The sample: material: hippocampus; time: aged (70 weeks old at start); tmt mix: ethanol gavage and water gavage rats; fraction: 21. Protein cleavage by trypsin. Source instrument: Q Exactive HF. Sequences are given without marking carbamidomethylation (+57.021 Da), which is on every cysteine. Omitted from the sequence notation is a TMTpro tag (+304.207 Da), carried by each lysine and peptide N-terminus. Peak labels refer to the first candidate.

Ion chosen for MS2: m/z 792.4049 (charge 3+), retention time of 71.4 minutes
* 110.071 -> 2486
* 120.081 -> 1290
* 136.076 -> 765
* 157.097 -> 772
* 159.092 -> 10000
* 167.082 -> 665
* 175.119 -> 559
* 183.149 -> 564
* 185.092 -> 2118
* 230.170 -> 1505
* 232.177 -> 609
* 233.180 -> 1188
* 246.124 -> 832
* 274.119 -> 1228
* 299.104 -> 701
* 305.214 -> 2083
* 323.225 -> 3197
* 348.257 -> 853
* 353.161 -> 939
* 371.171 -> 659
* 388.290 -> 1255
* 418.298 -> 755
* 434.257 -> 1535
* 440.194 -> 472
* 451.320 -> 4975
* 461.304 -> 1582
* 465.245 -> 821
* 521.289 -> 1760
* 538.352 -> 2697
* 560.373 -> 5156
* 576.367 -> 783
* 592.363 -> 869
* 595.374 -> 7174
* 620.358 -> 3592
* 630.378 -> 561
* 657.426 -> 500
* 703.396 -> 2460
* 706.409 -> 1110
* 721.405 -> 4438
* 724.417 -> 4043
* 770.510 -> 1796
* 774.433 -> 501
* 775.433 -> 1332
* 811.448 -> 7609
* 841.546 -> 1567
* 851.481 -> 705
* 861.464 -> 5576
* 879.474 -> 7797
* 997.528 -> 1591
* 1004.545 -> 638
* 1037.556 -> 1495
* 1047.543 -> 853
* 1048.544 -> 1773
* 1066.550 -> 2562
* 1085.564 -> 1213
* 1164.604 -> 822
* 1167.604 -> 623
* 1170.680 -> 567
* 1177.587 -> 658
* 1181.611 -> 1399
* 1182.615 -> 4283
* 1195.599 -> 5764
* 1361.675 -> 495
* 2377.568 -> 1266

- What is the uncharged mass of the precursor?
  (m/z − 1.00728) × 3 = 2374.193 Da.

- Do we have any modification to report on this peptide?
  The answer is no.

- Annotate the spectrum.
  451.32 y1; 538.35 y2; 595.37 y3; 724.42 y4; 811.45 y5; 997.53 y6; 1181.61 y8; 434.26 b1; 521.29 b2; 620.36 b3; 721.41 b4; 879.47 b6; 706.41 y4-H2O; 1066.55 y7-H2O; 703.40 b4-H2O; 774.43 b5-H2O; 861.46 b6-H2O; 1047.54 b7-H2O; 592.36 a3; 851.48 a6; 157.10 internal PS-CO; 167.08 internal PS-H2O; 185.09 internal PS; 246.12 internal SW-CO; 274.12 internal SW; 353.16 internal PSW-H2O; 371.17 internal PSW; 159.09 imm W; 305.21 tag ion

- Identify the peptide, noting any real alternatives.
  ESVTASWEPSWSEGSK (0.99)

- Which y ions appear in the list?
  y1, y2, y3, y4, y5, y6 and y8.

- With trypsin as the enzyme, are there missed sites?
  Zero.

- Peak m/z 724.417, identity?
  The ion y4 accounts for m/z 724.417: the last 4 residues (EGSK), charge 1+.

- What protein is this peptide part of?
  LIM domain 7 (Lmo7, A0ABK0LP56), residues 1320 to 1335 (shared; other genes: 1).